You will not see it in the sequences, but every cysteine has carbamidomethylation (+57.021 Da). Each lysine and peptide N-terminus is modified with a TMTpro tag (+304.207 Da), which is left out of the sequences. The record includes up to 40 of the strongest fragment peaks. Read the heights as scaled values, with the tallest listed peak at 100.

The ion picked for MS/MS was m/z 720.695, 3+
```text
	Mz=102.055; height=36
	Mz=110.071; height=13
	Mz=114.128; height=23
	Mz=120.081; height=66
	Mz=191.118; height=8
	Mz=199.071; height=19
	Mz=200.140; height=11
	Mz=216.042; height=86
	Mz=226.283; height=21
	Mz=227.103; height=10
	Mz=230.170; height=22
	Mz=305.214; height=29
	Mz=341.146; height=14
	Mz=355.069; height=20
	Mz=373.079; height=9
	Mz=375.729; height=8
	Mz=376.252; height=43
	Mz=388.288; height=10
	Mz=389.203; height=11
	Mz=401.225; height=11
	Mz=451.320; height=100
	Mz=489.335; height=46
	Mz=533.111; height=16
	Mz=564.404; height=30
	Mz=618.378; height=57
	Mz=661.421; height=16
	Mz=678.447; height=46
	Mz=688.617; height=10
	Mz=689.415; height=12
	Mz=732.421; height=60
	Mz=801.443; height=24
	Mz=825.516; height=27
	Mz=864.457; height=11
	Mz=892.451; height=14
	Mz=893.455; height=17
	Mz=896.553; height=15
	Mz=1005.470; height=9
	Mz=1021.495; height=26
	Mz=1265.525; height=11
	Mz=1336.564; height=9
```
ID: AIENCEY(ph)AFNLK
Match probability: 99%
PTMs: phosphorylation on Y7
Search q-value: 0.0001
Source protein: Mothers against decapentaplegic homolog 2 (SMAD2, Q15796)
Position in protein: 145-156
Protein's organism: Homo sapiens
Observed mass: 2159.063 Da
Residues whose order the peaks leave open: none
Fragment ions:
```text
	Mz=102.055; height=36; ion=imm E
	Mz=110.071; height=13; ion=n/a
	Mz=114.128; height=23; ion=n/a
	Mz=120.081; height=66; ion=imm F
	Mz=191.118; height=8; ion=n/a
	Mz=199.071; height=19; ion=n/a
	Mz=200.140; height=11; ion=n/a
	Mz=216.042; height=86; ion=imm Y(ph)
	Mz=226.283; height=21; ion=n/a
	Mz=227.103; height=10; ion=n/a
	Mz=230.170; height=22; ion=n/a
	Mz=305.214; height=29; ion=whole tag
	Mz=341.146; height=14; ion=n/a
	Mz=355.069; height=20; ion=EY(ph)-H2O internal
	Mz=373.079; height=9; ion=EY(ph) internal
	Mz=375.729; height=8; ion=n/a
	Mz=376.252; height=43; ion=b1
	Mz=388.288; height=10; ion=n/a
	Mz=389.203; height=11; ion=n/a
	Mz=401.225; height=11; ion=n/a
	Mz=451.320; height=100; ion=y1
	Mz=489.335; height=46; ion=b2
	Mz=533.111; height=16; ion=CEY(ph) internal
	Mz=564.404; height=30; ion=y2
	Mz=618.378; height=57; ion=b3
	Mz=661.421; height=16; ion=y3-NH3
	Mz=678.447; height=46; ion=y3
	Mz=688.617; height=10; ion=n/a
	Mz=689.415; height=12; ion=n/a
	Mz=732.421; height=60; ion=b4
	Mz=801.443; height=24; ion=n/a
	Mz=825.516; height=27; ion=y4
	Mz=864.457; height=11; ion=a5
	Mz=892.451; height=14; ion=b5
	Mz=893.455; height=17; ion=n/a
	Mz=896.553; height=15; ion=y5
	Mz=1005.470; height=9; ion=n/a
	Mz=1021.495; height=26; ion=b6
	Mz=1265.525; height=11; ion=n/a
	Mz=1336.564; height=9; ion=n/a
```

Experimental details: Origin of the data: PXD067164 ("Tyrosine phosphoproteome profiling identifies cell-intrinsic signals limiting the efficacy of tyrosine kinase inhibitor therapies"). The sample originates from Homo sapiens. Protease for the digest: trypsin. Precursors were fragmented using HCD; instrument: Orbitrap Exploris 480.